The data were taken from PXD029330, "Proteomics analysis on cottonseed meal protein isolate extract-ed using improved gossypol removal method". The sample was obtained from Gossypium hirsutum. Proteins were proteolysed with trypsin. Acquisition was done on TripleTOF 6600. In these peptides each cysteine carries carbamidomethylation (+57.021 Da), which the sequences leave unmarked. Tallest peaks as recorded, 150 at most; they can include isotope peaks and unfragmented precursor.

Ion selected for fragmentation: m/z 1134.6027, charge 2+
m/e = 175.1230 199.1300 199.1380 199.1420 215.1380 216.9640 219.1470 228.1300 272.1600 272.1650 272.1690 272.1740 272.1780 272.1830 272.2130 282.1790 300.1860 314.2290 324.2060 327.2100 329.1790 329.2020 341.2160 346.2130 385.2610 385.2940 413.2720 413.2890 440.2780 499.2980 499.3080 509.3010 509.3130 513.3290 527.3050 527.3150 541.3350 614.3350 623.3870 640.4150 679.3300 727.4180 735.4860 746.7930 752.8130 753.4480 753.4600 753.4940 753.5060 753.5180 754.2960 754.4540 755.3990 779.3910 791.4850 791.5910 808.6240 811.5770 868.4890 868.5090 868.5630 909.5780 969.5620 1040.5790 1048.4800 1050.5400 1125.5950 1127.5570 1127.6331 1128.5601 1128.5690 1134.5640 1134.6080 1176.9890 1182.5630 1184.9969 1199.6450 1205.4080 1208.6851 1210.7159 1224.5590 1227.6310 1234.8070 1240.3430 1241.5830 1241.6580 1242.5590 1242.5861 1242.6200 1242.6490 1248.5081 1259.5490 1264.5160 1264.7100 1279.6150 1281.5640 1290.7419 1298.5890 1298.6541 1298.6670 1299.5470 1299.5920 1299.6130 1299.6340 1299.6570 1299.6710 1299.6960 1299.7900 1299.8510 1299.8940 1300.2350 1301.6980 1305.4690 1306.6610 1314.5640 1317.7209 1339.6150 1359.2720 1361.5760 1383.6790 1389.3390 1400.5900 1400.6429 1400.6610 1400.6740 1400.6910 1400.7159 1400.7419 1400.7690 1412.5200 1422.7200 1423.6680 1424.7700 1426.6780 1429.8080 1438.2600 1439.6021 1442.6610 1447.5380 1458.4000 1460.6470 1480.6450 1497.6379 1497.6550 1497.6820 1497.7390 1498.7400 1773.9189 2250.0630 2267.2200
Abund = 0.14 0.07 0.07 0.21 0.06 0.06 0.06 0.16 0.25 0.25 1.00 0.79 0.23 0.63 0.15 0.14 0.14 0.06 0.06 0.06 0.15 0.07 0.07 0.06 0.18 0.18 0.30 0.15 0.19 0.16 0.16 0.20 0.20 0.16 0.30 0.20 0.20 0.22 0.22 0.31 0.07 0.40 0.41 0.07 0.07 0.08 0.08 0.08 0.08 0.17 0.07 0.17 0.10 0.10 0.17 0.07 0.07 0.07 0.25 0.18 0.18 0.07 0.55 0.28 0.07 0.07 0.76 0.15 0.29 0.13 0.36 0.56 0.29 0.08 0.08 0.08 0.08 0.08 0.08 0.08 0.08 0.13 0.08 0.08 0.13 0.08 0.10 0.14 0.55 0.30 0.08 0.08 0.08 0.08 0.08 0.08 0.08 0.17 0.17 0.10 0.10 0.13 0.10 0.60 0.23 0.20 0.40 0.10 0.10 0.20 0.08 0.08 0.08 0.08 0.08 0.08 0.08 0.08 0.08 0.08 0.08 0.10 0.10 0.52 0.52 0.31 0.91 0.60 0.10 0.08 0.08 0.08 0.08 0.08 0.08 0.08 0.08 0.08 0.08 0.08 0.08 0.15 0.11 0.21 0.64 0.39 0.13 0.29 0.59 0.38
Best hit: VVTINLLDTGNSANQ[+0.9840]LDNIPR
Estimated confidence: moderate
Other possibilities: VVTINLLDTGNSAN[+0.9840]QLDNIPR - very weak
Neutral mass: 2267.191 Da
Peak annotations, taking the likeliest candidate:
y_1 175.1230
b_2 199.1420
y_2 272.1740
b_3-H2O 282.1790
b_3 300.1860
y_3 385.2610
b_4 413.2720
y_4 499.2980
b_5-H2O 509.3130
b_5 527.3150
y_5 614.3350
b_6-NH3 623.3870
b_6 640.4150
y_6 727.4180
b_7-H2O 735.4860
b_7 753.4940
b_8 868.5090
b_9 969.5620
prec-H2O^2+ 1125.5950
y_10 1128.5690
y_11 1242.6200
y_12 1299.6340
y_13-NH3 1383.6790
y_13 1400.6740
y_14-H2O 1497.6820